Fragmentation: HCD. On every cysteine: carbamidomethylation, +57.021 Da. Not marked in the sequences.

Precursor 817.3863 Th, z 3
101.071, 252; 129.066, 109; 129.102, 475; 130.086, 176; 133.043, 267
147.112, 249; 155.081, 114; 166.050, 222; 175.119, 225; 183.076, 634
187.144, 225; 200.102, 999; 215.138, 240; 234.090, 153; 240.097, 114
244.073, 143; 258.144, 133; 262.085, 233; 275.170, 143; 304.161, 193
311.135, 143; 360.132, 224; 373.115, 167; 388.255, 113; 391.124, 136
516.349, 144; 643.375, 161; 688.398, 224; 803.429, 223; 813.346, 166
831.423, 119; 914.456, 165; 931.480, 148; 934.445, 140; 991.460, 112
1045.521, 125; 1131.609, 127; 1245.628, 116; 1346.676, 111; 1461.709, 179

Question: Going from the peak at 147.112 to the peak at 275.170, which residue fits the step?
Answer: Observed difference: 128.058. Matching residue: glutamine (Q). Residue mass: 128.059.

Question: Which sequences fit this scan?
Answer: AQCTEQATVDTNSLQN(deam)GDKLQK (0.99)

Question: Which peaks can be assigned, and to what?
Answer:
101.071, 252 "immonium Q"; 129.066, 109 "none"; 129.102, 475 "y1-18"; 130.086, 176 "y1-17"; 133.043, 267 "immonium C(cam)"
147.112, 249 "y1"; 155.081, 114 "none"; 166.050, 222 "none"; 175.119, 225 "none"; 183.076, 634 "b2-17"
187.144, 225 "none"; 200.102, 999 "b2"; 215.138, 240 "none"; 234.090, 153 "int(CT-28)"; 240.097, 114 "none"
244.073, 143 "int(CT-18)"; 258.144, 133 "y2-17"; 262.085, 233 "int(CT)"; 275.170, 143 "y2"; 304.161, 193 "none"
311.135, 143 "none"; 360.132, 224 "b3"; 373.115, 167 "int(CTE-18)"; 388.255, 113 "y3"; 391.124, 136 "int(CTE)"
516.349, 144 "y4"; 643.375, 161 "none"; 688.398, 224 "y6"; 803.429, 223 "y7"; 813.346, 166 "none"
831.423, 119 "y15^2"; 914.456, 165 "y8-17"; 931.480, 148 "y8"; 934.445, 140 "none"; 991.460, 112 "none"
1045.521, 125 "none"; 1131.609, 127 "y10"; 1245.628, 116 "y11"; 1346.676, 111 "y12"; 1461.709, 179 "y13"